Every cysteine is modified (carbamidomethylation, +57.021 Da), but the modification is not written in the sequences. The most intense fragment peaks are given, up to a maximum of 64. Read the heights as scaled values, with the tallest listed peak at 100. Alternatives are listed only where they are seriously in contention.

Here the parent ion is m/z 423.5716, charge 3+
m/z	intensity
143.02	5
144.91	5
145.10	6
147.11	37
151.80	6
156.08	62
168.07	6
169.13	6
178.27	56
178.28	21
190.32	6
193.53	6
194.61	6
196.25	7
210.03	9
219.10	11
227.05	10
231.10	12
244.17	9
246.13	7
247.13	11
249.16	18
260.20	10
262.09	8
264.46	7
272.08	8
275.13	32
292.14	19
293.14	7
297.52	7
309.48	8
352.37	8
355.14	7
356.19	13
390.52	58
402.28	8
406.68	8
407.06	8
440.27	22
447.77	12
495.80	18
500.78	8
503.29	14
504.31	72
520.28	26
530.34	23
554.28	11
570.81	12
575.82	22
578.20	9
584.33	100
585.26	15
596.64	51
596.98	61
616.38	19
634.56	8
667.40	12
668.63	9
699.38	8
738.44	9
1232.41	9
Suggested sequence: TCIRAHQRVK 0.99
Elemental formula: C52H93N21O14S
Theoretical neutral mass: 1267.6932 Da
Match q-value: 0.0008
Neutral mass: 1267.693 Da
Order taken from the database: R8-V9
What each peak is: 147.11 (y1); 262.09 (b2); 402.28 (y3); 447.77 (y7^2+); 495.80 (y8-NH3^2+); 504.31 (y8^2+); 530.34 (y4); 575.82 (y9-NH3^2+); 584.33 (y9^2+); 667.40 (y5); 738.44 (y6)

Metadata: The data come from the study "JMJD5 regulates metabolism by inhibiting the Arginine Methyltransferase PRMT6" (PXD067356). The study's record names Homo sapiens and Mus musculus. Sample conditions: genotype: JMJD5 catalytically dead mutant. Proteins were proteolysed with trypsin. Mass spectrometer: Orbitrap Fusion Lumos. Fragmentation method: HCD.